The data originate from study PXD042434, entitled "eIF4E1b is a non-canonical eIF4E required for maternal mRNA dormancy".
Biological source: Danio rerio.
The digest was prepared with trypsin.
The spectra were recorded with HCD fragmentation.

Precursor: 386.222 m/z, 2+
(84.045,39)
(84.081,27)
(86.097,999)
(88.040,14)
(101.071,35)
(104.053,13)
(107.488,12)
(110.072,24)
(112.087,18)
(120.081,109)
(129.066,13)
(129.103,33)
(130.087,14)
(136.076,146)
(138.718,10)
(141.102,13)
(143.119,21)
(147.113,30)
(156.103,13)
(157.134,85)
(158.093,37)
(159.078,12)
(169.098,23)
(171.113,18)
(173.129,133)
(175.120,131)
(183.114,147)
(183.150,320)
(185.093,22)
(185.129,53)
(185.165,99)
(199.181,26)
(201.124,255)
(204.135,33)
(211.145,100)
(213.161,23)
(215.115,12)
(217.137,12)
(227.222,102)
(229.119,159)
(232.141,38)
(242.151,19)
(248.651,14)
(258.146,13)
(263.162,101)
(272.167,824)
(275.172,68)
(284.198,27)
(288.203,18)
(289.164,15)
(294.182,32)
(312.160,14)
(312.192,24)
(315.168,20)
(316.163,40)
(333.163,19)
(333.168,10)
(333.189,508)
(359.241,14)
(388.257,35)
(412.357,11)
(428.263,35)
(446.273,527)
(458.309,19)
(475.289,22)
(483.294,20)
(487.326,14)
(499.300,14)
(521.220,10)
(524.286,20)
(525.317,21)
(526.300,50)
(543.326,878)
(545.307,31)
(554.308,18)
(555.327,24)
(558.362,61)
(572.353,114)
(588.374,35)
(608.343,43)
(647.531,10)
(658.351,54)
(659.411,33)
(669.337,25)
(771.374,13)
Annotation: L/I immonium 86.097 | D immonium 88.040 | R-NH3 immonium 112.087 | y1-NH3 158.093 | int TG 159.078 | y1 175.120 | int PL-CO 183.150 | a2 201.124 | int PL 211.145 | y2-NH3 215.115 | b2 229.119 | y2 232.141 | y5-H2O²⁺ 263.162 | y5²⁺ 272.167 | int PLT-H2O 294.182 | int PLT 312.192 | y3-NH3 316.163 | y3 333.189 | y4-H2O 428.263 | y4 446.273 | y5-H2O 525.317 | y5-NH3 526.300 | y5 543.326 | y6 658.351
Sequence: LDPLTGR
Match confidence: 99%
Modifications: none
Theoretical neutral mass: 770.4287 Da
Share of listed intensity explained: 71%
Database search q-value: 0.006
From protein: Heterogeneous nuclear ribonucleoprotein D0 (hnrnpd, A4QP67)
Residues: 87-93
Protein's organism: Danio rerio
Neutral mass: 770.429 Da
Residues whose order the peaks leave open: none